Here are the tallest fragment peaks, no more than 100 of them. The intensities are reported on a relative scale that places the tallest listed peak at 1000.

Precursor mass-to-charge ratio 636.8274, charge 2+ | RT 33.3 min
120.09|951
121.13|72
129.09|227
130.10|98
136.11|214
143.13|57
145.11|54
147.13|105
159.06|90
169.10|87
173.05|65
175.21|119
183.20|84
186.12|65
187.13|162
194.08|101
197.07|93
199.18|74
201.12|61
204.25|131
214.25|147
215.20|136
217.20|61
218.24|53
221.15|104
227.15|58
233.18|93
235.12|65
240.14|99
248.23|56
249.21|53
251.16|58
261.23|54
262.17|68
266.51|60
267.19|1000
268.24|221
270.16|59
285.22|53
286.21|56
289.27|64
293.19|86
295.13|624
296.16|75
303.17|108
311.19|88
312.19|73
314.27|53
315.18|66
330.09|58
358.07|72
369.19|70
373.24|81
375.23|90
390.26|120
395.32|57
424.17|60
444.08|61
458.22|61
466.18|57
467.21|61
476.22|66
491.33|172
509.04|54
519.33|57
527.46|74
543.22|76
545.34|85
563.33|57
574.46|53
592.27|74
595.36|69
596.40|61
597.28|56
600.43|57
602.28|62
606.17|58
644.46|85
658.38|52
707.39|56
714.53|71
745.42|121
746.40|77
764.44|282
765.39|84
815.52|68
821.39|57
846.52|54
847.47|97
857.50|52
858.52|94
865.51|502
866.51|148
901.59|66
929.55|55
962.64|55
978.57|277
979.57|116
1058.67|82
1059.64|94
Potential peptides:
- FFITGTDTSVGK (confidence 99%)
Mods: none
Error: +0.4 ppm
Bonds covered: 7 of 11
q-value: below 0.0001
Taxon: Escherichia coli
Measured neutral mass: 1271.640 Da
Order not fixed by the main ion series: T6-S9
Peaks accounted for: 129.09 [y1-H2O], 147.13 [y1], 186.12 [y2-H2O], 187.13 [y2-NH3], 204.25 [y2], 267.19 [a2], 285.22 [y3-H2O], 286.21 [y3-NH3], 295.13 [b2], 303.17 [y3], 373.24 [y4-NH3], 390.26 [y4 or b3-H2O], 491.33 [y5 or b4-H2O], 707.39 [y7], 764.44 [y8], 765.39 [y8 isotope], 847.47 [y9-H2O], 865.51 [y9], 866.51 [y9 isotope], 978.57 [y10], 979.57 [y10 isotope]

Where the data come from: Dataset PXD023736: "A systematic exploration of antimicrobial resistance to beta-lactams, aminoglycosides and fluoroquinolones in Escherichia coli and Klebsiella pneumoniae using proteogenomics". Sample origin: Escherichia coli. Clinical Escherichia coli and Klebsiella pneumoniae isolates were profiled by whole genome sequencing, broth microdilution susceptibility testing and shotgun proteomics to see which antimicrobial resistance proteins can be detected by LC-MS/MS and explain resistance to beta-lactams, aminoglycosides and fluoroquinolones. Protein abundances, including porins, were compared between resistant and susceptible isolates. The sample: material: cell pellet; medium: Mueller-Hinton II broth; time: overnight culture. Enzyme: trypsin. Peptides were fragmented with HCD and the spectra were recorded on Orbitrap Fusion Lumos. Fragment masses are of low resolution, good to about 0.5 m/z.